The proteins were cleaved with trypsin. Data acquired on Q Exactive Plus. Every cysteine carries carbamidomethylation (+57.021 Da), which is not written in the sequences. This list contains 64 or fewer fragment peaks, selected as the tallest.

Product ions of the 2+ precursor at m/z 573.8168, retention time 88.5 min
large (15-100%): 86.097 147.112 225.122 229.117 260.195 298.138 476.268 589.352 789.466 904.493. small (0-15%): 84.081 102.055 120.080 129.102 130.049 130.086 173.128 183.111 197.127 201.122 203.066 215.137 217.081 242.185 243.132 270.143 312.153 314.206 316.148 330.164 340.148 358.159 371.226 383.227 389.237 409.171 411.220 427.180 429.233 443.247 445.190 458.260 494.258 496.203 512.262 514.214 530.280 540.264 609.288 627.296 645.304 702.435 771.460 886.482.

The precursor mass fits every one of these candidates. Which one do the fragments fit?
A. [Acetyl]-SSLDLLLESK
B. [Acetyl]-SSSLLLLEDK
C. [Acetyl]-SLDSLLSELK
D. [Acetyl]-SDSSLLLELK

Best fit: C
Looking at matched b and y ions, we get 8 for A, 4 for B, 12 for C and 5 for D.

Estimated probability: 99%
Peak annotations:
84.081  imm. K-17
86.097  imm. L/I
102.055  a1
129.102  y1-18
130.049  b1
130.086  y1-17
147.112  y1
173.128  internal SL-28
183.111  internal SL-18
201.122  internal SL
203.066  internal DS
215.137  a2
217.081  internal SE
225.122  b2-18
229.117  internal LD
242.185  y2-18
243.132  b2
260.195  y2
298.138  internal LDS-18
314.206  internal SLL
316.148  internal LDS
330.164  a3
340.148  b3-18
358.159  b3
371.226  y3-18
389.237  y3
427.180  b4-18
429.233  internal LDSL
443.247  internal LLSE
445.190  b4
458.260  y4-18
476.268  y4
540.264  b5-18
589.352  y5
702.435  y6
771.460  y7-18
789.466  y7
886.482  y8-18
904.493  y8